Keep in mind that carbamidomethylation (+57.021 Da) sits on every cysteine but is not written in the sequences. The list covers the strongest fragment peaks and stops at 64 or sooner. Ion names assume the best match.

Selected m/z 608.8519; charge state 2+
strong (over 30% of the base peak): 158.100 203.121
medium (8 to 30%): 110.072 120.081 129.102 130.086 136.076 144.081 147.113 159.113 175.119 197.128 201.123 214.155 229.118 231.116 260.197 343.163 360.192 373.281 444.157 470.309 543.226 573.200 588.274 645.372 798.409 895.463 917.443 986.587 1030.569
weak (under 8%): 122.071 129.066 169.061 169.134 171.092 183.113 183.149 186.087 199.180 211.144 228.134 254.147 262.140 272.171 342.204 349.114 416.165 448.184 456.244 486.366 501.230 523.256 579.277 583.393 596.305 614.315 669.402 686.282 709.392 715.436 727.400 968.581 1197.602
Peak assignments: y1 +K = 147.113, y2 +I = 260.197, y3 +L = 373.281, y4 +I = 486.366, y6 +ND = 715.436, y9 +GTL = 986.587, b2 +MV = 231.116, y1-H2O = 129.102, y1-NH3 = 130.086, y9-H2O = 968.581, a2 = 203.121, internal-DIL = 342.204, internal-LND = 343.163, internal-LNDI = 456.244
Best hit: MVGTLNDILIK, probability 0.99
Mods: none | Formula: C54H97N13O16S | Share of listed intensity explained: 35% | Measured neutral mass: 1215.689 Da | Peptide ends: one end was not made by the enzyme

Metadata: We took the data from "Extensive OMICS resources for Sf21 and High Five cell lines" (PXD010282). The study covers Spodoptera frugiperda and Trichoplusia ni. Conditions of this sample: strain: Sf21; material: cells; extract: tryptic peptides, high pH reversed-phase prefractionated; method: MaxQuant Andromeda peak list, HCD FTMS. Peptides were produced with trypsin as the protease. Fragment peaks have been charge-reduced to 1+ wherever their charge could be determined.